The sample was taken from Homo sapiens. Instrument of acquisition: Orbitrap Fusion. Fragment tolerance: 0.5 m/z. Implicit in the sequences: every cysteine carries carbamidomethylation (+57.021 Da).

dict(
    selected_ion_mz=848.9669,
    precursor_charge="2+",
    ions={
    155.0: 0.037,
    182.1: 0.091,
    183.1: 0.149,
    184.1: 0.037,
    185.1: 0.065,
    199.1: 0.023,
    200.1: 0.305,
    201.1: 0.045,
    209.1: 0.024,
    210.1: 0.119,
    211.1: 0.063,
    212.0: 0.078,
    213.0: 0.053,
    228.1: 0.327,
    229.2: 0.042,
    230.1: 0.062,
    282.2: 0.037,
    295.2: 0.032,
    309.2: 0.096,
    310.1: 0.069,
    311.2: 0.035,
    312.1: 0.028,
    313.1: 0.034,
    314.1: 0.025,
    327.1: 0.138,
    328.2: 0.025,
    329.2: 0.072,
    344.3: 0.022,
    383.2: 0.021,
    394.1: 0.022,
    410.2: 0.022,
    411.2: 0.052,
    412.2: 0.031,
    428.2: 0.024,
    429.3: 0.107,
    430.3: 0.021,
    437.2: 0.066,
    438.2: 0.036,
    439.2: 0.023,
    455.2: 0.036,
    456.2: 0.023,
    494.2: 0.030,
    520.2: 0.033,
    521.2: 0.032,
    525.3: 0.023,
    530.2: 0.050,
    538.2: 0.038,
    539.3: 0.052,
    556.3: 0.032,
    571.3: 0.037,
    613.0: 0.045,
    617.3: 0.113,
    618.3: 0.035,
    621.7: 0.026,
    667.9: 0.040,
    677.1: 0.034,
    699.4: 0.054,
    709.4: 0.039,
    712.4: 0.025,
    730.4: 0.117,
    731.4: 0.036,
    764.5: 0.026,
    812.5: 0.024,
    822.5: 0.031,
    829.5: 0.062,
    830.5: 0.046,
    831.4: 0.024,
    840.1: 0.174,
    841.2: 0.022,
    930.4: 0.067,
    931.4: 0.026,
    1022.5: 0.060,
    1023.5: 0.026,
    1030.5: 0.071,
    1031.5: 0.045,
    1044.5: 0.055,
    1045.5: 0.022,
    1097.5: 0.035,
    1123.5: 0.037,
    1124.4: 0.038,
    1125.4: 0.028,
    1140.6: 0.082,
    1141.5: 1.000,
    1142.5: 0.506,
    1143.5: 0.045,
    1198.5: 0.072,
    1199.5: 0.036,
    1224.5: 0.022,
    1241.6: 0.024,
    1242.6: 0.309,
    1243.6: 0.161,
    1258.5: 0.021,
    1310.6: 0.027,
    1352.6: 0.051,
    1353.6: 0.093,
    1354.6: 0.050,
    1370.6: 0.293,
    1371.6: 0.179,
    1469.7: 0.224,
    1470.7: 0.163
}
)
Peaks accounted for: 185.1 (y1) | 200.1 (a2) | 210.1 (b2-H2O) | 228.1 (b2) | 309.2 (b3-H2O) | 327.1 (b3) | 411.2 (y3-H2O) | 429.3 (y3) | 430.3 (y3 iso1) | 437.2 (b4-H2O) | 455.2 (b4) | 530.2 (y4) | 538.2 (b5-H2O) | 539.3 (b5-NH3) | 556.3 (b5) | 571.3 (y10 2+) | 617.3 (y5) | 618.3 (y5 iso1) | 712.4 (y6-H2O) | 730.4 (y6) | 731.4 (y6 iso1) | 812.5 (y7-NH3) | 829.5 (y7) | 840.1 (precursor-H2O 2+) | 930.4 (y8) | 931.4 (y8 iso1) | 1044.5 (y9) | 1045.5 (y9 iso1) | 1123.5 (y10-H2O) | 1141.5 (y10) | 1142.5 (y10 iso1) | 1224.5 (y11-H2O) | 1242.6 (y11) | 1243.6 (y11 iso1) | 1352.6 (y12-H2O) | 1353.6 (y12-NH3) | 1354.6 (y12-NH3 iso1) | 1370.6 (y12) | 1371.6 (y12 iso1) | 1469.7 (y13) | 1470.7 (y13 iso1)
Likeliest peptide: QVVQTPNTVLSTPFR[Label:13C(6)15N(4)]
Reliability: 99%
Modified residues: a heavy SILAC label on R15 | Formula: C69[13C]6H123N17[15N]4O23 | Calculated monoisotopic mass: 1695.9183 Da | Matched intensity: 69% | Bond coverage: 12 of 14 | Measured neutral mass: 1695.919 Da